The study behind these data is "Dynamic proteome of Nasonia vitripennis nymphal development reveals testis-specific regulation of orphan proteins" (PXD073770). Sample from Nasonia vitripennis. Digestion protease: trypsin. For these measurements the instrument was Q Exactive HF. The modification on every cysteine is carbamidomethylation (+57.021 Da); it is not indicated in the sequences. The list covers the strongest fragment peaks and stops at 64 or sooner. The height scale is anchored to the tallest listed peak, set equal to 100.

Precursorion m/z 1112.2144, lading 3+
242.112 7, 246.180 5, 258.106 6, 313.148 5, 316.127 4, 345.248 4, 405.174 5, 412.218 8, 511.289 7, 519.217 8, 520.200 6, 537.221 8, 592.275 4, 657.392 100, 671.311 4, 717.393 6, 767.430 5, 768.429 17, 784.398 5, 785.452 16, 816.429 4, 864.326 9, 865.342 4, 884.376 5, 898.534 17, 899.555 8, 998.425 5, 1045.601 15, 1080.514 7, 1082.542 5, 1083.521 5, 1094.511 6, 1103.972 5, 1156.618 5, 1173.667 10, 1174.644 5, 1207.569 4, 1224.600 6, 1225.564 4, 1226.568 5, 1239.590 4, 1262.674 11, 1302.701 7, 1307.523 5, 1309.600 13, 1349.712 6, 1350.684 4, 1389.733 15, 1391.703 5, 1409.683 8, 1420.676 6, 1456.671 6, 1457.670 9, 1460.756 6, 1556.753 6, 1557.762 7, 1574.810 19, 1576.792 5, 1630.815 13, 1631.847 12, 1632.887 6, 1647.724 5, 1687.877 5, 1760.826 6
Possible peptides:
1. GTTYNPDDPSMQLNLINASEQFLQPGSAVVK [0.99]
Modifications: none
Elemental formula: C145H228N38O50S
Monoisotopic mass: 3333.6187 Da
Precursor mass error: +0.8 ppm
Backbone bonds with an ion: 15 of 30
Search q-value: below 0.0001
Protein: Talin-1 (A0A7M7H5R8)
Residues: 995-1025
Species: Nasonia vitripennis
Observed mass: 3333.621 Da
Peak labels:
242.112 → b3-H2O
246.180 → y2
258.106 → internal-EQ
313.148 → internal-PGSA
345.248 → y3
405.174 → b4-H2O
412.218 → internal-PGSAV
511.289 → internal-PGSAVV
519.217 → b5-H2O
520.200 → b5-NH3
537.221 → b5
657.392 → y7
767.430 → y8-H2O
768.429 → y8-NH3
785.452 → y8
864.326 → b8
898.534 → y9
1045.601 → y10
1156.618 → y11-NH3
1173.667 → y11
1302.701 → y12
1307.523 → b12
1389.733 → y13
1460.756 → y14
1557.762 → y15-NH3
1574.810 → y15
1630.815 → y30-NH3++
1647.724 → b15
1687.877 → y16
1760.826 → b16
Looks chimeric with: IYWEPLASPTYALPISSWK, charge 2, m/z 1111.58; its peaks: b4 592.275, y6 717.393, y11 1262.674, y12 1349.712